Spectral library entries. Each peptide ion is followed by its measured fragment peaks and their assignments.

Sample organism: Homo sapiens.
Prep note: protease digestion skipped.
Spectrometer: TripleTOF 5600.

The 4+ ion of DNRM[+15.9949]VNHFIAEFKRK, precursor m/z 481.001
{102.056, 4} [imm E]
{110.073, 18} [imm H]
{120.075, 4}
{120.081, 26} [imm F]
{129.105, 11} [y1-H2O]
{223.173, 4}
{229.166, 4}
{233.160, 4}
{235.078, 4}
{257.138, 8}
{286.184, 4} [y2-NH3]
{303.211, 10} [y2]
{386.171, 4} [b3]
{386.186, 5}
{431.305, 6} [y3]
{431.313, 5}
{450.274, 4}
{450.285, 5}
{533.221, 7} [b4]
{561.322, 4} [int. EFKR]
{567.295, 9}
{567.306, 7}
{578.369, 19} [y4]
{578.387, 18}
{578.407, 4}
{604.291, 4}
{605.443, 5}
{650.350, 6}
{650.368, 7}
{682.327, 12} [b6-CH4SO]
{682.357, 5}
{689.427, 5} [y5-H2O]
{707.401, 4}
{707.429, 8} [y5]
{746.309, 4}
{746.335, 11} [b6]
{760.458, 5} [y6-H2O]
{763.428, 4}
{778.439, 4}
{778.457, 17} [y6]
{778.486, 5}
{791.393, 11}
{802.348, 4}
{802.373, 10}
{819.394, 7} [b7-CH4SO]
{837.429, 5} [y13-H2O^2]
{838.386, 5}
{855.391, 7} [a7]
{883.390, 9} [b7]
{883.415, 4}
{891.558, 7} [y7]
{920.493, 5}
{938.468, 5}
{1038.599, 16} [y8]
{1038.635, 6}
{1051.567, 5}
{1156.520, 5}
{1175.667, 8} [y9]
{1283.729, 5}
{1351.735, 5}
{1856.991, 12}
{1902.991, 11}
{1919.991, 26}
{1920.994, 100} [parent]
Posterior probability: 0.99